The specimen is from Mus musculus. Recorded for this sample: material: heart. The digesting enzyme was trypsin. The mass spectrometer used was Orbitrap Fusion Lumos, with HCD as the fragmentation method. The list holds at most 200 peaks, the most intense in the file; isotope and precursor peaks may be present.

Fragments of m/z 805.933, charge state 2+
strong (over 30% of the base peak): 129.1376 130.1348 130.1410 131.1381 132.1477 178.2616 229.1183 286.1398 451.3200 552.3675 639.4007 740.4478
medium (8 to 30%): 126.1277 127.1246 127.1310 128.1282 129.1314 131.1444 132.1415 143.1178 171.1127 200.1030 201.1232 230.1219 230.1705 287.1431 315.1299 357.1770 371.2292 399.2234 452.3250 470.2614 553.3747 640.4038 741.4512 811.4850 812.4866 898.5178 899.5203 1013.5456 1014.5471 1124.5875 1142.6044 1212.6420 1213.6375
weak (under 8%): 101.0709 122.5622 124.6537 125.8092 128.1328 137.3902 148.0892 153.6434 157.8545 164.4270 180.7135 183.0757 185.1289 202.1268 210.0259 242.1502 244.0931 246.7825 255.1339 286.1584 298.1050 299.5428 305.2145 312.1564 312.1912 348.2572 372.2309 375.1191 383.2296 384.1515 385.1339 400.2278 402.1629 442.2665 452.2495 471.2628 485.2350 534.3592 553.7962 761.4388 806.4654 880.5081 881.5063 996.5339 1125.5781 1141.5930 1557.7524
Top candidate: DLGLAQDSATSTK(+304.21) 0.99
Modified residues: a TMTpro tag on K13 | Intensity explained: 84% | Backbone bonds with an ion: 11 of 12 | Source protein: 3-hydroxyisobutyrate dehydrogenase, mitochondrial (Hibadh, Q99L13) | Location: 284-296 | Species: Mus musculus
Assigned peaks: 101.0709: imm(Q) | 126.1277: reporter | 127.1246: reporter | 127.1310: reporter | 128.1282: reporter | 128.1328: reporter | 129.1314: reporter | 129.1376: reporter | 130.1348: reporter | 130.1410: reporter | 131.1381: reporter | 131.1444: reporter | 132.1415: reporter | 132.1477: reporter | 143.1178: LG-CO internal | 171.1127: LG internal | 185.1289: LA internal | 200.1030: AQ internal | 201.1232: a(2) | 202.1268: a(2) isotope | 229.1183: b(2) | 230.1219: b(2) isotope | 242.1502: GLA internal | 244.0931: QD internal | 286.1398: b(3) | 287.1431: b(3) isotope | 305.2145: intact tag | 315.1299: AQD internal | 371.2292: a(4) | 372.2309: a(4) isotope | 399.2234: b(4) | 400.2278: b(4) isotope | 402.1629: AQDS internal | 442.2665: a(5) | 451.3200: y(1) | 452.2495: b(5)-H2O | 452.3250: y(1) isotope | 470.2614: b(5) | 471.2628: b(5) isotope | 534.3592: y(2)-H2O | 552.3675: y(2) | 553.3747: y(2) isotope | 639.4007: y(3) | 640.4038: y(3) isotope | 740.4478: y(4) | 741.4512: y(4) isotope | 811.4850: y(5) | 812.4866: y(5) isotope | 880.5081: y(6)-H2O | 898.5178: y(6) | 899.5203: y(6) isotope | 1013.5456: y(7) | 1014.5471: y(7) isotope | 1141.5930: y(8) | 1212.6420: y(9) | 1213.6375: y(9) isotope